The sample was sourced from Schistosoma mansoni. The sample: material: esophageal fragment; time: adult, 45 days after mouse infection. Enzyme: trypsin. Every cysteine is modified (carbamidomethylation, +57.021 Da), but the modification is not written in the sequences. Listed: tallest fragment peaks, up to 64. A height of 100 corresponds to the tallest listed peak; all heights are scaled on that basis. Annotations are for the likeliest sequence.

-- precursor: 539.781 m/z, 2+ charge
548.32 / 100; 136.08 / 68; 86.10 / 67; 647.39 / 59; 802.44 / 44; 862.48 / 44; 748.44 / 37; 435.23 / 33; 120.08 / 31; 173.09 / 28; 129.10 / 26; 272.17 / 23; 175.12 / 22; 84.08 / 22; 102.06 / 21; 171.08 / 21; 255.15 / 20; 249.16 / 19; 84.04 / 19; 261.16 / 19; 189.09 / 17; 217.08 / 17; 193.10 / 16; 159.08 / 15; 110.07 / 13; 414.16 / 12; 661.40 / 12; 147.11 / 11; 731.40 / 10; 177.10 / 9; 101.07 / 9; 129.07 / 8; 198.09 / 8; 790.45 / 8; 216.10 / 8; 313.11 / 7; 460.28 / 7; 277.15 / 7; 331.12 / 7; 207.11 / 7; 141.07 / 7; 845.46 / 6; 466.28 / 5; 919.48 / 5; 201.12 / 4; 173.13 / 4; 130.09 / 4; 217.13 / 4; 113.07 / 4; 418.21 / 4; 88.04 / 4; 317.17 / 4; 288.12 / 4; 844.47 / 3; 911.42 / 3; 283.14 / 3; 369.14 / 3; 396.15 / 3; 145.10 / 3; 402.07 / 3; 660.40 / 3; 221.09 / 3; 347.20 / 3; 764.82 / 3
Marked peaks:
y1 175.12
y2 272.17
y3 435.23
y4 548.32
y5 647.39
y6 748.44
y7 862.48
b2 217.08
b3 331.12
y2-17 255.15
y3-17 418.21
y6-17 731.40
y7-18 844.47
b3-18 313.11
b4-18 414.16
a2 189.09
internal TV-28 173.13
internal NT-18 198.09
internal TV 201.12
internal NT 216.10
internal LY-28 249.16
internal LY 277.15
imm. L/I 86.10
imm. D 88.04
imm. Y 136.08
First choice: TDNTVLYPR
Estimated probability: 99%
Chemical formula: C47H75N13O16
Matched intensity: 59%
Bonds covered: 7 of 8
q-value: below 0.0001
Measured neutral mass: 1077.547 Da
Order taken from the database: T1-D2